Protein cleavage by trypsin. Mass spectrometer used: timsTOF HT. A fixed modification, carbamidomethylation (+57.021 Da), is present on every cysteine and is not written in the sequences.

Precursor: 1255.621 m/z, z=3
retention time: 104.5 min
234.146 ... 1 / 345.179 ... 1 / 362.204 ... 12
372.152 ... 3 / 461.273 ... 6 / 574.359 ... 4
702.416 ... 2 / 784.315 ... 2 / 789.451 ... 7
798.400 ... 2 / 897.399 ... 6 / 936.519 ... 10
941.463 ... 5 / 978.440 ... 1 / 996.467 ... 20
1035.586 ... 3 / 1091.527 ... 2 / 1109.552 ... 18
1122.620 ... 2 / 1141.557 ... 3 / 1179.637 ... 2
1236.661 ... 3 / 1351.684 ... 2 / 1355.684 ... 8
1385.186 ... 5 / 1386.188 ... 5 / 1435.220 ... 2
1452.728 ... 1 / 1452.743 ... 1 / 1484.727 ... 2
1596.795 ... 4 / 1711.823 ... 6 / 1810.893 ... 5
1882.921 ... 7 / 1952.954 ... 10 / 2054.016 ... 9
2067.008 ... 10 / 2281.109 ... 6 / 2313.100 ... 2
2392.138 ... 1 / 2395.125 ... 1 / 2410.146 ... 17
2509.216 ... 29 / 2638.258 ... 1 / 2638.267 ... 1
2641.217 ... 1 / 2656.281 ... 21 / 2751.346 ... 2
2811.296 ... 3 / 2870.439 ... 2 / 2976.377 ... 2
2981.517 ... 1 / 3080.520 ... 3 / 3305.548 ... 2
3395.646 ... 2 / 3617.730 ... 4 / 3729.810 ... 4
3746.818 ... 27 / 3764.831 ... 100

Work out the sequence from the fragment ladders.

The precursor's neutral mass is 3763.841 Da, given m/z 1255.621 and charge 3+.

Beginning at water plus a proton (19.018), read the y ions from the C-terminus:
y2 234.146: +215.128 = a gap (could be K + S, in either order)
y3 362.204: +128.058 = Q
y4 461.273: +99.069 = V
y5 574.359: +113.086 = L/I
y6 702.416: +128.057 = Q
y7 789.451: +87.035 = S
y8 936.519: +147.068 = F
y9 1035.586: +99.067 = V
y10 1122.620: +87.034 = S
y11 1179.637: +57.017 = G
y12 1236.661: +57.024 = G
y13 1351.684: +115.023 = D
y14 1452.728: +101.044 = T
y16 1596.795: +144.067 = a gap (could be G + S, in either order)
y17 1711.823: +115.028 = D
y18 1810.893: +99.070 = V
y20 1952.954: +142.061 = possibly A + A
y21 2067.008: +114.054 = N
y23 2281.109: +214.101 = a gap (could be D + V, in either order)
y24 2410.146: +129.037 = E
y25 2509.216: +99.070 = V
y26 2656.281: +147.065 = F
y ion 2981.517: +325.236 = an unresolved gap
From the end of the y ladder to the whole peptide (MH+): 783.33 = an unresolved gap

The b series is read from the N-terminus and starts from a proton (1.007):
b ion 372.152: +371.145 = an unresolved gap
b ion 784.315: +412.163 = an unresolved gap
b ion 897.399: +113.084 = L/I
b ion 996.467: +99.068 = V
b ion 1109.552: +113.085 = L/I
b ion 1355.684: +246.132 = a gap (could be F + V, in either order)
b ion 1484.727: +129.043 = E
b ion 2054.016: +569.289 = an unresolved gap
b ion 2313.100: +259.084 = a gap (could be C(+57.02) + V, or M + Q, in either order)
b ion 2976.377: +663.277 = an unresolved gap

These singly charged ions give only part of the sequence: [371.145][412.163]LVLFVE[214.101]N[142.061]VD[144.067]TDGGSVFSQLVQ[215.128]. Read L as L or I.

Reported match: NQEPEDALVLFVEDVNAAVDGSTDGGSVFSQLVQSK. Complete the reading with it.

NQE accounts for the 371.145 gap (calc. 371.144).
PEDA accounts for the 412.163 gap (calc. 412.159).
DV accounts for the 214.101 gap (calc. 214.095).
AA accounts for the 142.061 gap (calc. 142.074).
GS accounts for the 144.067 gap (calc. 144.053).
SK accounts for the 215.128 gap (calc. 215.127).
Whole peptide: calculated 3763.806 Da, measured 3763.841.

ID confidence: very high
Peak identities: 234.15 [y2] | 345.18 [y3-NH3] | 362.20 [y3] | 372.15 [b3] | 461.27 [y4] | 574.36 [y5] | 702.42 [y6] | 784.32 [b7] | 789.45 [y7] | 897.40 [b8] | 936.52 [y8] | 941.46 [y19++] | 996.47 [b9] | 1035.59 [y9] | 1109.55 [b10] | 1122.62 [y10] | 1179.64 [y11] | 1236.66 [y12] | 1351.68 [y13] | 1355.68 [b12] | 1385.19 [y27++] | 1452.73 [y14] | 1484.73 [b13] | 1596.80 [y16] | 1711.82 [y17] | 1810.89 [y18] | 1882.92 [p++] | 1952.95 [y20] | 2054.02 [b19] | 2067.01 [y21] | 2281.11 [y23] | 2313.10 [b22] | 2392.14 [y24-H2O] | 2410.15 [y24] | 2509.22 [y25] | 2638.27 [y26-H2O] | 2656.28 [y26] | 2751.35 [y27-H2O] | 2811.30 [b28-H2O] | 2976.38 [b29] | 2981.52 [y29] | 3764.83 [p]